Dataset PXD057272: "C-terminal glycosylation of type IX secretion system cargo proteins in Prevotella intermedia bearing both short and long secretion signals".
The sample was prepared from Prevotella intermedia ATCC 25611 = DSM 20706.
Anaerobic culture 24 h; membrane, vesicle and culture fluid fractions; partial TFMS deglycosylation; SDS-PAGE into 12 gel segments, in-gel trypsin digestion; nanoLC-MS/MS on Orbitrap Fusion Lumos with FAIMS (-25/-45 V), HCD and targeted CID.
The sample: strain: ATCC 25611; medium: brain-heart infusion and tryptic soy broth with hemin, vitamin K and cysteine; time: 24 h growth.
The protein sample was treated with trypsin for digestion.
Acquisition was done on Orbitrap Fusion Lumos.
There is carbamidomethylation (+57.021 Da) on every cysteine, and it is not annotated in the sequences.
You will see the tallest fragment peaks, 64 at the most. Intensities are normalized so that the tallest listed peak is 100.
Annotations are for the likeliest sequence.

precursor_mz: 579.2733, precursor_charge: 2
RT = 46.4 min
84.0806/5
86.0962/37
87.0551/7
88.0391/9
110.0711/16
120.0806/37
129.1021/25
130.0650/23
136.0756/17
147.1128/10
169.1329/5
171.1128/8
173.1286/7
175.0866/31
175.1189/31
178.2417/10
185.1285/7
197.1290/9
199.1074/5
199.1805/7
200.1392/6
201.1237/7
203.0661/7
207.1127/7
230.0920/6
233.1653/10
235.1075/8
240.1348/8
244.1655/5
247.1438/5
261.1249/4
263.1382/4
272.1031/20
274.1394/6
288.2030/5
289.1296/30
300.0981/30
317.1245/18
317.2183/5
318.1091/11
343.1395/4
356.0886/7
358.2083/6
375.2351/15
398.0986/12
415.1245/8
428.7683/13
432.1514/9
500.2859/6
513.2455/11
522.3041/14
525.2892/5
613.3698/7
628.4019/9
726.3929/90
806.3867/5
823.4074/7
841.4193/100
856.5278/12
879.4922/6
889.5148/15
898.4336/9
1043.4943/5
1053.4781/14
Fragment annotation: 175.1189 = y1, 288.2030 = y2, 375.2351 = y3, 522.3041 = y4, 726.3929 = y6, 841.4193 = y7, 1043.4943 = y8, 317.1245 = b2, 432.1514 = b3, 358.2083 = y3-NH3, 823.4074 = y7-H2O, 513.2455 = y8-H2O++, 300.0981 = b2-NH3, 415.1245 = b3-NH3, 87.0551 = a1, 289.1296 = a2, 173.1286 = internal SL-CO, 201.1237 = internal SL, 207.1127 = internal FS-CO, 235.1075 = internal FS, 318.1091 = internal W(+15.99)D, 86.0962 = immonium L/I, 88.0391 = immonium D, 120.0806 = immonium F
Plausible peptides:
1. NW(+15.99)DFGFSLR, probability 0.90
Molecular formula: C54H72N14O15 | Intensity explained: 57% | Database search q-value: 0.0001 | Neutral mass: 1156.532 Da